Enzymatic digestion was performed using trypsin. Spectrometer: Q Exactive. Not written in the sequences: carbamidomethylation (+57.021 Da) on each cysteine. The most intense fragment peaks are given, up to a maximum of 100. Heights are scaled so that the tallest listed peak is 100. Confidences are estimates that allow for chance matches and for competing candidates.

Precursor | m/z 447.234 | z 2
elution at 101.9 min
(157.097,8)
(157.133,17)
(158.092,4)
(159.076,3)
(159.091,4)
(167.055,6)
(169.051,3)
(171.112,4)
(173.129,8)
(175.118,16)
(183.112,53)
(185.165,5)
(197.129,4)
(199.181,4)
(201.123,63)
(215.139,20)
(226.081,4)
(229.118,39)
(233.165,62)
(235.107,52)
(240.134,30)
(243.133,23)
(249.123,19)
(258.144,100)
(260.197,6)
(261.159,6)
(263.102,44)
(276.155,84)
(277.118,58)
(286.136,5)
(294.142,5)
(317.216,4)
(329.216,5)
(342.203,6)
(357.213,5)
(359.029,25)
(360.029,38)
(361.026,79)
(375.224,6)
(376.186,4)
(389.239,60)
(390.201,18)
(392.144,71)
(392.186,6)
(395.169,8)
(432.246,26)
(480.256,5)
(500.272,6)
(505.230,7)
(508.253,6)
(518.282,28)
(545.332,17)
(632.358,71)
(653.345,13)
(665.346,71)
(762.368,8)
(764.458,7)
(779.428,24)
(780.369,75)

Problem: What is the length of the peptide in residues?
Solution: 7 residues long.

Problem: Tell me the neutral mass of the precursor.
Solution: Computed: 892.453 Da. Method: (m/z − 1.00728) × 2.

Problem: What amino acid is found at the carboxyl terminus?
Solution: Lysine, K.

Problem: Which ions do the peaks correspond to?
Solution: 276.155 y2, 389.239 y3, 518.282 y4, 665.346 y5, 780.369 y6, 229.118 b2, 376.186 b3, 505.230 b4, 258.144 y2-18, 500.272 y4-18, 762.368 y6-18, 201.123 a2, 390.201 internal FEI, 392.144 internal DFE

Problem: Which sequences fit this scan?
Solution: LDFEIEK
Estimated confidence: 99%
Likely also present: IFSLGVEK/2 at m/z 446.76, with 261.159 b2, 375.224 y3, 432.246 y4, 545.332 y5, 632.358 y6, 779.428 y7